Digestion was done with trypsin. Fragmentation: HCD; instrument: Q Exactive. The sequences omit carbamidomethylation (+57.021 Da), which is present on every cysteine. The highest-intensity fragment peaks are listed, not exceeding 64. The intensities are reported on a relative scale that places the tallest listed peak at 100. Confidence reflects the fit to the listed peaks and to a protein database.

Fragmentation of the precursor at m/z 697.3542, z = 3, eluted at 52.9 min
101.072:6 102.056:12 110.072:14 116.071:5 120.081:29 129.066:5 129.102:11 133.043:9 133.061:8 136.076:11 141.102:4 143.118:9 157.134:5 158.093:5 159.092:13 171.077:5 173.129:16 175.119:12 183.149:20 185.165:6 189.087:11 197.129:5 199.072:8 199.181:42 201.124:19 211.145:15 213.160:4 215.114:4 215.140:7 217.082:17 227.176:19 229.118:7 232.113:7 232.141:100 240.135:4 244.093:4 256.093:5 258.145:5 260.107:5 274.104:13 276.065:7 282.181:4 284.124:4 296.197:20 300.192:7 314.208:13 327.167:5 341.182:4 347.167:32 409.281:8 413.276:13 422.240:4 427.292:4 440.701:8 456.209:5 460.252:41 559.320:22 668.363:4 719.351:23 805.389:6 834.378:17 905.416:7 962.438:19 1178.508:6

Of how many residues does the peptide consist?
It contains 20 residues.

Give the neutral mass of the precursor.
2089.041 Da [(m/z − 1.00728) × 3].

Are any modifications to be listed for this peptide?
No.

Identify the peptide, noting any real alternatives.
ILSLVESGISEGADCVLDGR
Reliability: 0.99

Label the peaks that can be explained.
175.119 = y(1), 232.141 = y(2), 347.167 = y(3), 460.252 = y(4), 559.320 = y(5), 719.351 = y(6), 834.378 = y(7), 905.416 = y(8), 962.438 = y(9), 1178.508 = y(11), 227.176 = b(2), 314.208 = b(3), 427.292 = b(4), 158.093 = y(1)-NH3, 215.114 = y(2)-NH3, 296.197 = b(3)-H2O, 409.281 = b(4)-H2O, 199.181 = a(2), 101.072 = int(GA-CO), 129.066 = int(GA), 173.129 = int(LS-CO), 185.165 = int(LV-CO), 189.087 = int(ES-CO), 199.072 = int(ES-H2O), 201.124 = int(LS), 213.160 = int(LV), 217.082 = int(ES), 229.118 = int(VE), 232.113 = int(CV-CO), 240.135 = int(SGI-H2O), 244.093 = int(GAD), 256.093 = int(ESG-H2O), 258.145 = int(SGI), 260.107 = int(CV), 274.104 = int(ESG), 276.065 = int(DC), 282.181 = int(SLV-H2O), 300.192 = int(SLV), 413.276 = int(LSLV), 102.056 = imm(E), 133.043 = imm(C(cam))